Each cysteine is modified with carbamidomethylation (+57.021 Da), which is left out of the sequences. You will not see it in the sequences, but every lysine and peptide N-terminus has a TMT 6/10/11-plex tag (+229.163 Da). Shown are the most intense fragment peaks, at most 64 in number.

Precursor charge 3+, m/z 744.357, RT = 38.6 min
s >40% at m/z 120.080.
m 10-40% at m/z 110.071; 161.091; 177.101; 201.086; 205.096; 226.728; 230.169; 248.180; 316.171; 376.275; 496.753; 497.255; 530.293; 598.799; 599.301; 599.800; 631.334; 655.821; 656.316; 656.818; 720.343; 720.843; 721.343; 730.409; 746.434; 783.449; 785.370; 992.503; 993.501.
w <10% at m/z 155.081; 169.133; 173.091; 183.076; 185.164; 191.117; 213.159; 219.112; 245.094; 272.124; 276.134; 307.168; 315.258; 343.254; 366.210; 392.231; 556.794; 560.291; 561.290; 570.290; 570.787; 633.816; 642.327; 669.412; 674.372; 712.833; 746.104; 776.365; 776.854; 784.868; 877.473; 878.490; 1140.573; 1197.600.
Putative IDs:
* YHTVFDFGNEQVGFAEAA (confidence 99%)
Formula: C100[13C]4H144N23[15N]O31
Bonds covered: 10 of 17
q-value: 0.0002
Neutral mass: 2230.049 Da
Peak identities: 161.091 -> y2 +AA | 530.293 -> b2 +YH | 631.334 -> b3 +T | 316.171 -> b3²⁺ | 730.409 -> b4 +V | 877.473 -> b5 +F | 992.503 -> b6 +D | 496.753 -> b6²⁺ | 570.290 -> b7²⁺ +F | 598.799 -> b8²⁺ +G | 655.821 -> b9²⁺ +N | 720.343 -> b10²⁺ +E | 272.124 -> y3-H2O | 307.168 -> b3-H2O²⁺ | 561.290 -> b7-H2O²⁺ | 276.134 -> internal GFA | 110.071 -> immonium H | 120.080 -> immonium F | 230.169 -> intact tag

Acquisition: The origin of the sample is Arabidopsis thaliana. The sample: material: whole seedlings. Digestion was done with trypsin. The fragmentation method was HCD, and the measurements were made on Q Exactive.